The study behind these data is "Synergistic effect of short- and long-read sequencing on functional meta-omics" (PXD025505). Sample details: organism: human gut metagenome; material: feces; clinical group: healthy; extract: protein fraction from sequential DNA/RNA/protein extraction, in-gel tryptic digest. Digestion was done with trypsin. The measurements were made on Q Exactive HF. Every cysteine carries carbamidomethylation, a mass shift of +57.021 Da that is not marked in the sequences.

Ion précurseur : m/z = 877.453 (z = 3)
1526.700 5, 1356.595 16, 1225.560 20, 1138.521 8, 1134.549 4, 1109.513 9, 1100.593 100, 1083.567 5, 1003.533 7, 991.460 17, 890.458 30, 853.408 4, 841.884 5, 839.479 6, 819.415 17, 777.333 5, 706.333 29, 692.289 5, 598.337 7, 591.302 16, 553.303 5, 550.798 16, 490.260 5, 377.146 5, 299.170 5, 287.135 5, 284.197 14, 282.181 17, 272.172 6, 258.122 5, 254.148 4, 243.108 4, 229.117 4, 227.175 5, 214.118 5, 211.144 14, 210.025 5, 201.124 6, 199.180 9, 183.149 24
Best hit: WAVQLLQSEFDNVPLALDTTNQK - 0.90
Formula: C118H184N30O38
Share of listed intensity explained: 71%
Backbone bonds with an ion: 10 of 22
Ions assigned: 1100.593 y10, 890.458 y8, 706.333 y6, 183.149 PL-CO internal, 819.415 y7, 282.181 PLA internal, 550.798 y10(2+), 591.302 y5, 211.144 PL internal, 199.180 LL-CO internal, 1003.533 y9, 598.337 b5, 839.479 b7, 201.124 LD-CO internal, 258.122 b2, 227.175 LL internal, 490.260 y4, 299.170 AVQ internal, 377.146 FDN internal, 214.118 NV internal, 1083.567 y10-NH3, 243.108 NQ internal, 229.117 LD internal